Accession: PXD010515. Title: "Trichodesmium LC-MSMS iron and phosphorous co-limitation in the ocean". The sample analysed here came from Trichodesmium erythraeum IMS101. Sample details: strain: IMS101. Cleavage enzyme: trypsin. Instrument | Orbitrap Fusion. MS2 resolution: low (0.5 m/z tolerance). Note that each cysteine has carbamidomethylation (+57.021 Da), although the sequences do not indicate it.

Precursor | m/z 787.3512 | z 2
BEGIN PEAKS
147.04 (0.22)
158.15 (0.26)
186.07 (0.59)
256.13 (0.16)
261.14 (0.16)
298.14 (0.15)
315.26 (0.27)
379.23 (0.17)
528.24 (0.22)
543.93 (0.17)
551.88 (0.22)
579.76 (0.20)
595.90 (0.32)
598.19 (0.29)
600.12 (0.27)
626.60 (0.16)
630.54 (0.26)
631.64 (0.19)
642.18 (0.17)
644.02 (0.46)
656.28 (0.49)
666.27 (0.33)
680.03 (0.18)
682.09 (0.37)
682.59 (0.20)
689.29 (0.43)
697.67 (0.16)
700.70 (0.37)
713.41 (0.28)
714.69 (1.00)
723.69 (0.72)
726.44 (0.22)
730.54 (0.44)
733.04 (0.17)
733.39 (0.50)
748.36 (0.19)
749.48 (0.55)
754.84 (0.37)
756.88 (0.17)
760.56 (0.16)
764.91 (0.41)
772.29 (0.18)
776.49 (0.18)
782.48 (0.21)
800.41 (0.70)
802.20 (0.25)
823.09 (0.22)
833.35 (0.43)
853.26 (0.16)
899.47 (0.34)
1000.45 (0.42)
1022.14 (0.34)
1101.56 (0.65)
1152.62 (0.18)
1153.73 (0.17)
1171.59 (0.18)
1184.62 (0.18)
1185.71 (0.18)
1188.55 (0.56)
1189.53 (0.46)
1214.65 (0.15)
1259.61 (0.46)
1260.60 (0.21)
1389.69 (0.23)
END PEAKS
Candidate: NAEASTTVSTVENTQ and a sodium ion in place of a proton (+21.982 Da), position not fixed by the fragments (0.90)
Source protein: Large ribosomal subunit protein uL29 (rpmC, Q110B5); Neutral mass: 1572.688 Da
Peak annotations:
- 800.41: y7
- 1101.56: y10
- 186.07: b2
- 1188.55: y11
- 1259.61: y12
- 1189.53: y11 iso1
- 1000.45: y9
- 899.47: y8
- 713.41: y6
- 315.26: b3
- 158.15: a2
- 147.04: y1
- 1260.60: y12 iso1
- 1171.59: y11-NH3
- 1184.62: a12
- 298.14: b3-NH3